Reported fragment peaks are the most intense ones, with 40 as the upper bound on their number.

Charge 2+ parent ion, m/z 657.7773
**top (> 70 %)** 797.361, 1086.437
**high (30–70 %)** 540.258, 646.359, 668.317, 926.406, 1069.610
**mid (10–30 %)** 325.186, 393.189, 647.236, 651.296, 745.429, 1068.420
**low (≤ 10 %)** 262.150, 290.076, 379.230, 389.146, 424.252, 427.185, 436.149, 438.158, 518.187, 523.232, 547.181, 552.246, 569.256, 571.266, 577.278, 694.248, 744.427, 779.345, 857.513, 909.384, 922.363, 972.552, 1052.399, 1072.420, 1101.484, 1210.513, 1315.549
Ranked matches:
* DLC[+57.0215]EEQFMSR: confident, 99%
Modified residues: carbamidomethylation on C3
Molecular formula: C53H83N15O20S2
Calculated monoisotopic mass: 1313.5380 Da
Precursor mass error: +1.5 ppm
Share of listed intensity explained: 67%
Measured neutral mass: 1313.540 Da
Order taken from the database: D1-L2, S9-R10
Interpreted peaks:
mz,ion
262.150,y2
389.146,b3
393.189,y3
518.187,b4
523.232,y4-NH3
540.258,y4
547.181,int(C[+57.0215]EEQ)
647.236,b5
651.296,y5-NH3
668.317,y5
779.345,y6-H2O
797.361,y6
909.384,y7-NH3
922.363,b7
926.406,y7
1068.420,y8-H2O
1086.437,y8

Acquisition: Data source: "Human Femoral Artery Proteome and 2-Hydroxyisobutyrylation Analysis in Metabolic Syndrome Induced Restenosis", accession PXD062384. Sample source (organism): Homo sapiens. The protease here was trypsin. Which instrument? timsTOF Pro. Peaks come from MaxQuant's processed lists, in which most multiply charged fragments are given as 1+.